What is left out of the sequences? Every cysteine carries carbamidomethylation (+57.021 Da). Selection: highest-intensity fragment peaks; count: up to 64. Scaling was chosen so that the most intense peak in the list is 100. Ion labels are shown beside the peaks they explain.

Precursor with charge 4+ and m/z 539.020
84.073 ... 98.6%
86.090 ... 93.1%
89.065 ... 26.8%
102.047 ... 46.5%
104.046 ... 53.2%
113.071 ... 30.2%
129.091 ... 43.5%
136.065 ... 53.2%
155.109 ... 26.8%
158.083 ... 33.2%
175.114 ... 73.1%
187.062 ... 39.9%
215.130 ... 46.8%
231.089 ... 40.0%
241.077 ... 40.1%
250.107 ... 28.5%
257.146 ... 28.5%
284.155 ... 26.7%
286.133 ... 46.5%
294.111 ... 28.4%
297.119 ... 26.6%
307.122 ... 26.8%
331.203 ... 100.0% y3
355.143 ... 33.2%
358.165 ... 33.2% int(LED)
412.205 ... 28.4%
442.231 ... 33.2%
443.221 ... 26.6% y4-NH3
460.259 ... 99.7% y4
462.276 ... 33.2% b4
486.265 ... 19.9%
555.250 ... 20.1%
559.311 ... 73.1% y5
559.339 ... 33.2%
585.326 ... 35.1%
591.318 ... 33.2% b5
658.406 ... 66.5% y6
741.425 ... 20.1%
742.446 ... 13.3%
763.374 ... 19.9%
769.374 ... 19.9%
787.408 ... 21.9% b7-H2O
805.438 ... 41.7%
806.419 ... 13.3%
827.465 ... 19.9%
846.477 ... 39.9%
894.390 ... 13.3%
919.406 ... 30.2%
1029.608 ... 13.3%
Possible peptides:
* GYKLEDVLEEMGMVVEGVR: 90%
Calculated mass: 2152.0544 Da
Cleavages seen: 6 of 18
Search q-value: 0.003
Source protein: Glycerol-3-phosphate dehydrogenase [NAD(P)+] (gpsA, P46919)
Organism: Bacillus subtilis

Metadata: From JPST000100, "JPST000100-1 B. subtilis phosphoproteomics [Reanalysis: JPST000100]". Species sampled: Bacillus subtilis. Experimental condition: extract: phosphopeptide enrichment. Protease used: trypsin. The spectra were recorded on TripleTOF 5600.